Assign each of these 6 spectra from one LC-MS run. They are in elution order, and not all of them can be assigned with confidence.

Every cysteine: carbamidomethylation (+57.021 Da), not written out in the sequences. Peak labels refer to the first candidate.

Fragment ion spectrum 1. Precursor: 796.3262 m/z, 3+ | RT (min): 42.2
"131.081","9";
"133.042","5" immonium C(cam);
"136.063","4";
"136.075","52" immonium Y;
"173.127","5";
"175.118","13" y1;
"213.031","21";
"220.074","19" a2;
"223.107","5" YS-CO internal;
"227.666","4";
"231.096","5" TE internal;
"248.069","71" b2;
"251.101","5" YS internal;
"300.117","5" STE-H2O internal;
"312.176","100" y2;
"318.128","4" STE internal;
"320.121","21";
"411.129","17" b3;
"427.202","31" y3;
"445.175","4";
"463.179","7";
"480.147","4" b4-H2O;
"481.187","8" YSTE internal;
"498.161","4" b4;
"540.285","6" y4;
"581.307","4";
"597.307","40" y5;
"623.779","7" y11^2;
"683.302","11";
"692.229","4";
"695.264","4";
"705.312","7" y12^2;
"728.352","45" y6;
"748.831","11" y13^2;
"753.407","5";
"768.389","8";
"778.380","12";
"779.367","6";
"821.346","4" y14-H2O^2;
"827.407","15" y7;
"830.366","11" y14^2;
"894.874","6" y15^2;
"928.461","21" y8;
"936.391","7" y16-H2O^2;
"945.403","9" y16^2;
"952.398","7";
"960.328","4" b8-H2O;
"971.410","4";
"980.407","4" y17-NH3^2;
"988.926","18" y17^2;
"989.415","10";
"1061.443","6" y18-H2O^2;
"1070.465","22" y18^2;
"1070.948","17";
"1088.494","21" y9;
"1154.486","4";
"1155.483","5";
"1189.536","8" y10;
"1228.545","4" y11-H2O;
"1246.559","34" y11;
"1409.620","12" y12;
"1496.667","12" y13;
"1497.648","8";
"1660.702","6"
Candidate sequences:
- SCYSTEYSYGTCTVMGIN(+0.98)HR | high
Formula: C99H147N27O36S3 | Precursor mass error: -4.0 ppm | Bonds covered: 18 of 19

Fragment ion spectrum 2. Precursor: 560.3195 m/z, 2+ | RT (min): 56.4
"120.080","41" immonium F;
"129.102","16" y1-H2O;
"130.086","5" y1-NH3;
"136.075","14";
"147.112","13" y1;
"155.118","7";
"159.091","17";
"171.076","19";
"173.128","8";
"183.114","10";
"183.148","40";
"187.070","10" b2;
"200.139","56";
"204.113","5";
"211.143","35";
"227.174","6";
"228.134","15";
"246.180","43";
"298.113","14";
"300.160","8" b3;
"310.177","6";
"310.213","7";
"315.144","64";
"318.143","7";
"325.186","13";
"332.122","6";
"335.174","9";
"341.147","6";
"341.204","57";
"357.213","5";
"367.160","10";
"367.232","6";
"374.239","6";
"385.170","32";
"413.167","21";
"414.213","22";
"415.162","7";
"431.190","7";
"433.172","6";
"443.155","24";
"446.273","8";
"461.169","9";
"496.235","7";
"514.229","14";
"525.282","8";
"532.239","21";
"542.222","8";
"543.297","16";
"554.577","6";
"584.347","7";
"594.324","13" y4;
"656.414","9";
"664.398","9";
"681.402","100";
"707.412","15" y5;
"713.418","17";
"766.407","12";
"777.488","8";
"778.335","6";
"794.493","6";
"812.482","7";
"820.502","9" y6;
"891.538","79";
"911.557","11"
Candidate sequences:
- EGIILFK(+43.01)EK | low

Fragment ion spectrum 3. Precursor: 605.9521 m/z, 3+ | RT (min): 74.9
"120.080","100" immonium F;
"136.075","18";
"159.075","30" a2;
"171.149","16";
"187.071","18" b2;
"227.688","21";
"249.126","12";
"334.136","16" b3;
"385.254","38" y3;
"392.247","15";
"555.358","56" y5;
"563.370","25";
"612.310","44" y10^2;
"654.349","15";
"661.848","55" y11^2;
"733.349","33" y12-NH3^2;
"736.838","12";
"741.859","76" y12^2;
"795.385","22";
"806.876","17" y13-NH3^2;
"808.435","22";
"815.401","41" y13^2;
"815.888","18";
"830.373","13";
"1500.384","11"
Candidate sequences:
- DAFCVFEQNQGLPLR with a sodium ion in place of a proton (+21.982 Da); the site is not settled | low

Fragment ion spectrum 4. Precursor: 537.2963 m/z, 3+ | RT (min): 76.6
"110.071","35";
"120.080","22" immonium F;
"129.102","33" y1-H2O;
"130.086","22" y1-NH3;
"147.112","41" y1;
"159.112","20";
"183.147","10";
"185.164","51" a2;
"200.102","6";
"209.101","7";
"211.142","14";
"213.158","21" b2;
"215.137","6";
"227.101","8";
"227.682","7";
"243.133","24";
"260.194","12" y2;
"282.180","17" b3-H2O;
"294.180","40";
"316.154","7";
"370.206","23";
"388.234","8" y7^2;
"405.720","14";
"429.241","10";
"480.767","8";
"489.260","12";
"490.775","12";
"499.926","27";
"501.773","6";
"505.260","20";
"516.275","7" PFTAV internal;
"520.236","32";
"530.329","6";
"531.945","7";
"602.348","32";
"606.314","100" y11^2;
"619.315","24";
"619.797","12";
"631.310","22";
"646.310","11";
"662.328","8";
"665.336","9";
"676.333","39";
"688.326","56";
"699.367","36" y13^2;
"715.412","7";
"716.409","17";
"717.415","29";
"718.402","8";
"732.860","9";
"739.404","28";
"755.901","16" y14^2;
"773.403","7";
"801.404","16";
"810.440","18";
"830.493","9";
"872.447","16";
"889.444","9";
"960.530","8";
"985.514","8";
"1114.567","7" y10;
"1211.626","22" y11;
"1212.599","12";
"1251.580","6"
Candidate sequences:
- VLSVPESTPFTAVLK and a sodium ion in place of a proton (+21.982 Da), position not fixed by the fragments | fairly high

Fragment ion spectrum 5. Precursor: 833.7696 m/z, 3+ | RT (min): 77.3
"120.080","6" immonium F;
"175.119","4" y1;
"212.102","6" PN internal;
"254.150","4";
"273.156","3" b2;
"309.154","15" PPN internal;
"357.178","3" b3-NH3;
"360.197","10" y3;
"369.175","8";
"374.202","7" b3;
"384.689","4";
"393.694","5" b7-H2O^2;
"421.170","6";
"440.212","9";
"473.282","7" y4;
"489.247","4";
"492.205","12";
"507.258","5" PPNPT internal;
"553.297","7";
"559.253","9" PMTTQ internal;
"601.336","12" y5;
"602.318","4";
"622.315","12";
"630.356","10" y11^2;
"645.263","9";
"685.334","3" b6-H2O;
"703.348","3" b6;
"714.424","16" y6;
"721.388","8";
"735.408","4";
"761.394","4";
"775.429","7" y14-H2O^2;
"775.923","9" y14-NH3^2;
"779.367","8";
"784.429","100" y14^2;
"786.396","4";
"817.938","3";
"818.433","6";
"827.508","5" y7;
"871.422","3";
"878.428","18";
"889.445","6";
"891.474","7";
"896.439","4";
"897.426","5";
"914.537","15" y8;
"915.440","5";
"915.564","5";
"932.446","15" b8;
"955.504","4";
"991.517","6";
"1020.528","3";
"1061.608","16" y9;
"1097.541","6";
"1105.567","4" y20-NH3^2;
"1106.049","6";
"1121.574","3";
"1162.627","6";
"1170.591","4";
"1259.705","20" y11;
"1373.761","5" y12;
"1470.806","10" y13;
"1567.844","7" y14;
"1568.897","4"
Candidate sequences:
- K(+43.01)TTPMTTQPPNPTFSLLQIGQR | medium
- (+43.01)-KTTPMTTQPPNPTFSLLQIGQR | very low

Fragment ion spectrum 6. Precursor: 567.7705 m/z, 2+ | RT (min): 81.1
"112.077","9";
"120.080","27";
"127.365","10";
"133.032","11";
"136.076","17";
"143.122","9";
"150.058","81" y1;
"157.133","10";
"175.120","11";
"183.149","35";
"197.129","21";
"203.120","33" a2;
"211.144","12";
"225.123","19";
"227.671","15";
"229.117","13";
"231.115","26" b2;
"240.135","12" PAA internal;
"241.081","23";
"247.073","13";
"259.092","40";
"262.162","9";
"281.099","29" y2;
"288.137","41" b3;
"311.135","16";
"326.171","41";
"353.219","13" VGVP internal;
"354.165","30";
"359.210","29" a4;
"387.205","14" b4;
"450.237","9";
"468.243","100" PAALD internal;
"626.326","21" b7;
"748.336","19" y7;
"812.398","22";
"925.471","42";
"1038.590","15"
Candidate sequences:
- MVGVPAALDMM | high
Formula: C48H83N11O14S3 | Precursor mass error: -1.6 ppm | Bonds covered: 6 of 10

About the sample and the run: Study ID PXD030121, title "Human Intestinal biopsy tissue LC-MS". Derived from Homo sapiens. Protein cleavage by trypsin. How were the spectra acquired? On Orbitrap Exploris 480, using HCD.